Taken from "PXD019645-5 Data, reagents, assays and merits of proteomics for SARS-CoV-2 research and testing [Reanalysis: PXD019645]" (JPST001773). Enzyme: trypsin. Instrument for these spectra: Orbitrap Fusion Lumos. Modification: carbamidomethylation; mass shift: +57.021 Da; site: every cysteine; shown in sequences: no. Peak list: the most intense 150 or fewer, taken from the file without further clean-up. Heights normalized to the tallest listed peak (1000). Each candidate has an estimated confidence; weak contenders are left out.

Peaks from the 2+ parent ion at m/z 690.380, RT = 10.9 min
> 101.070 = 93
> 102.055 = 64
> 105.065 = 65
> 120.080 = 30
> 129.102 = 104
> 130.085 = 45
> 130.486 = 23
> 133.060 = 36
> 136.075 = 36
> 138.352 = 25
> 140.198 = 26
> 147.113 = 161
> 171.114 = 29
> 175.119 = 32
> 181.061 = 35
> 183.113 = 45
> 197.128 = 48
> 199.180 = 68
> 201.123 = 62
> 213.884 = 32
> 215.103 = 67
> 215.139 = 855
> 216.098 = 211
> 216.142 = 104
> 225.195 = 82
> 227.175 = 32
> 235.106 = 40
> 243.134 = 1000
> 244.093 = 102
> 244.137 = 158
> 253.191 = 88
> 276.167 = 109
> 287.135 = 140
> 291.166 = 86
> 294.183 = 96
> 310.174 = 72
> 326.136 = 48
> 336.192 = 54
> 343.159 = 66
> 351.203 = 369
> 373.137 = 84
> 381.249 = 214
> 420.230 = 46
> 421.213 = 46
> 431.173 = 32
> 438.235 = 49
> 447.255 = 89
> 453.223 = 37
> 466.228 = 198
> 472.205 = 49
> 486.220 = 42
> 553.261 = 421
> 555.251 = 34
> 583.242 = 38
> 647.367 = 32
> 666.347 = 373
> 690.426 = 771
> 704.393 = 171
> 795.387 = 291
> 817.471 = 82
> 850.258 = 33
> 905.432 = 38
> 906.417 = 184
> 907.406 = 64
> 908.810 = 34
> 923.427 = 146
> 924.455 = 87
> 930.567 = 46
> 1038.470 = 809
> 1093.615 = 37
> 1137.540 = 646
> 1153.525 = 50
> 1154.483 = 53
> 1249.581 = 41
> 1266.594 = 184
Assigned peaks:
- 101.07: Q immonium
- 129.10: y1-18
- 130.09: y1-17
- 136.08: Y immonium
- 147.11: y1
- 216.10: b2
- 287.14: b3
- 291.17: y3
- 447.26: y5
- 647.37: y7
- 704.39: y8
- 817.47: y9
- 930.57: y10
- 1093.62: y11
Likeliest peptide: SQAYLIGSIGVSGK
Certainty: 90%
Modified residues: none; Molecular formula: C61H102N16O20; Monoisotopic mass: 1378.7456 Da; Cleavages seen: 9 of 13; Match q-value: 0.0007